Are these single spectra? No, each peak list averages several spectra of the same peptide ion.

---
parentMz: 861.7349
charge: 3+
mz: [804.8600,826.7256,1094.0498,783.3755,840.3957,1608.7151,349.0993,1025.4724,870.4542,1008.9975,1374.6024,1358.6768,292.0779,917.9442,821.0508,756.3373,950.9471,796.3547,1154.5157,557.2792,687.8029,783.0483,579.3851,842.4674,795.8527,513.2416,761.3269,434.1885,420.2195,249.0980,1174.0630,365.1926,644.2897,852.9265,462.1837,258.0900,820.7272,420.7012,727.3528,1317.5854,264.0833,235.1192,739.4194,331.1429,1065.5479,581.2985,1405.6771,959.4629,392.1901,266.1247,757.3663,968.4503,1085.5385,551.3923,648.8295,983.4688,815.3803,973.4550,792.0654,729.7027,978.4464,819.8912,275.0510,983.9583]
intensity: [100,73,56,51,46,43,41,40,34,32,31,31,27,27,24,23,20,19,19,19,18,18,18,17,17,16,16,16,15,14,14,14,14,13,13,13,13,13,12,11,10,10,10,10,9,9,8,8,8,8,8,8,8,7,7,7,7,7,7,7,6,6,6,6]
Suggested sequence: M(cam)CGLVM(cam)LLPHGYEGQGPEHSSAR (prob. 60%) or (cam)-MCGLVM(cam)LLPHGYEGQGPEHSSAR (prob. 35%)
The site of the modification is ambiguous.
Protein: 2-oxoglutarate dehydrogenase E1 component (sucA, P0AFG3)
Residues: 711-733
Organism: Escherichia coli
Matched peaks (first sequence):
235.1192  PH internal
264.0833  a2
292.0779  b2
349.0993  b3
392.1901  y7++
420.2195  y4
420.7012  y8++
434.1885  a4
462.1837  b4
513.2416  y10++
557.2792  y5
687.8029  y13++
756.3373  y14++
783.3755  y7
795.8527  y15-H2O++
796.3547  y15-NH3++
804.8600  y15++
840.3957  y8
917.9442  y17++
968.4503  y9
1025.4724  y10
1154.5157  y11
1317.5854  y12
1374.6024  y13
1608.7151  y15

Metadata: The origin of the sample is Escherichia coli. The experiment used HCD for fragmentation.